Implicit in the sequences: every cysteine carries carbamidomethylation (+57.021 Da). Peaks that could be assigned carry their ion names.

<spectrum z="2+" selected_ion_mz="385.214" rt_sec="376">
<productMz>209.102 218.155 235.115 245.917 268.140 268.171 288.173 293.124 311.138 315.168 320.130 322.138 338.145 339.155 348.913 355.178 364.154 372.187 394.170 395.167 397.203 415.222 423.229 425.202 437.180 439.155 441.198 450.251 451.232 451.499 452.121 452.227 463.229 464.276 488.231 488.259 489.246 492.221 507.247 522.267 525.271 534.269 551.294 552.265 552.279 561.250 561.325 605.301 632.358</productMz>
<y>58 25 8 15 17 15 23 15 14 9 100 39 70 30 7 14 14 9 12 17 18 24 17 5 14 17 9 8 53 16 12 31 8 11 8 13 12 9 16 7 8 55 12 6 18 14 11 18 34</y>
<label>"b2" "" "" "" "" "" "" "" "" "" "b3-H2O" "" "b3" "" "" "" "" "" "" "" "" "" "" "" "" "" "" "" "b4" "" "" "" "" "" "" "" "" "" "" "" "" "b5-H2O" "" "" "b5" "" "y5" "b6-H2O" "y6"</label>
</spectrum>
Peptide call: HAELTAK, firm, 99%
Chemical formula: C33H56N10O11
Monoisotopic mass: 768.4130 Da
Share of listed intensity explained: 42%
Protein's organism: Caulobacter vibrioides
Residues whose order the peaks leave open: A6-K7

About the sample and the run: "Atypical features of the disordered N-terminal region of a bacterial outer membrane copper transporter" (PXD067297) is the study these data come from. In terms of species, the sample is from Caulobacter vibrioides NA1000. Experimental condition: strain: NA1000; medium: PYE. The digest was prepared with trypsin. Data were collected on timsTOF Pro.